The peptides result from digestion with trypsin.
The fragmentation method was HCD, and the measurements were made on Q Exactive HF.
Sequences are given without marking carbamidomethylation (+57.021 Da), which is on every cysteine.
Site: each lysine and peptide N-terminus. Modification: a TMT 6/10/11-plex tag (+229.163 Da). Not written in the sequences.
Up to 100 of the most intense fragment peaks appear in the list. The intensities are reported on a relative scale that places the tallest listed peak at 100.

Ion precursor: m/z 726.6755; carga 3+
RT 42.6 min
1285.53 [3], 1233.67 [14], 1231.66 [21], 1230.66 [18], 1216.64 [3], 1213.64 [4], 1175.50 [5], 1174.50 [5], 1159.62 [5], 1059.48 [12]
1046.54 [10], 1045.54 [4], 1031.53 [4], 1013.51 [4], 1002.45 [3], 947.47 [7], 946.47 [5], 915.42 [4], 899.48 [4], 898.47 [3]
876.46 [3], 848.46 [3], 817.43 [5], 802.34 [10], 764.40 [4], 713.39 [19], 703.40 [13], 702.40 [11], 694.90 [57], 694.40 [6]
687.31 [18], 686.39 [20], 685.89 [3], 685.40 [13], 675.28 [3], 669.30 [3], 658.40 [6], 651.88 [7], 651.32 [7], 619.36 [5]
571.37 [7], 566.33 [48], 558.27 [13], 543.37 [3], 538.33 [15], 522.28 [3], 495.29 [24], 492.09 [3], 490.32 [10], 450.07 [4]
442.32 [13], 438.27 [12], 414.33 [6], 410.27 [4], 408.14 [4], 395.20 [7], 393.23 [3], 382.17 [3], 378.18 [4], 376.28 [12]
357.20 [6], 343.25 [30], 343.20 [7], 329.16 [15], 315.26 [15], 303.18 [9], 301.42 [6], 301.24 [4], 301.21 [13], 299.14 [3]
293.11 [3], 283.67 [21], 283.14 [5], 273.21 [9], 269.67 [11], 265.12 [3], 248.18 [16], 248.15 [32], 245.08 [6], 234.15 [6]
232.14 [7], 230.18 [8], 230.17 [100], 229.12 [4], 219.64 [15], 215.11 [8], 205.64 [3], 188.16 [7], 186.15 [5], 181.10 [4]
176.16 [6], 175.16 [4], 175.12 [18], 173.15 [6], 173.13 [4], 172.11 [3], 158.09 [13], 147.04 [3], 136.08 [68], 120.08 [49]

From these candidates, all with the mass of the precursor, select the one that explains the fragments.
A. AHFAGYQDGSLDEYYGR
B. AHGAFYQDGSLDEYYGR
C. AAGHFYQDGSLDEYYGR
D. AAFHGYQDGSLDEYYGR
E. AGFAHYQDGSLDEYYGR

B, sequence AHGAFYQDGSLDEYYGR. In terms of matched b and y ions, the counts are 16 for A, 20 for B, 16 for C, 14 for D and 14 for E.

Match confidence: 0.99
Assignments:
- 120.08: immonium F
- 136.08: immonium Y
- 158.09: y1-NH3+
- 175.12: y1+
- 215.11: y2-NH3+
- 219.64: b2++
- 229.12: internal-LD
- 230.17: whole tag
- 232.14: y2+
- 245.08: internal-DE
- 248.15: b3++
- 265.12: internal-EY-CO
- 273.21: a1+
- 283.67: b4++
- 293.11: internal-EY
- 301.21: b1+
- 357.20: b5++
- 378.18: y3-NH3+
- 395.20: y3+
- 408.14: internal-DEY
- 410.27: a2+
- 438.27: b2+
- 495.29: b3+
- 538.33: a4+
- 558.27: y4+
- 566.33: b4+
- 669.30: y5-H2O+
- 685.40: a5+
- 687.31: y5+
- 713.39: b5+
- 802.34: y6+
- 848.46: a6+
- 876.46: b6+
- 915.42: y7+
- 1002.45: y8+
- 1059.48: y9+
- 1174.50: y10+
- 1175.50: y10+ M+1
- 1285.53: y11-NH3+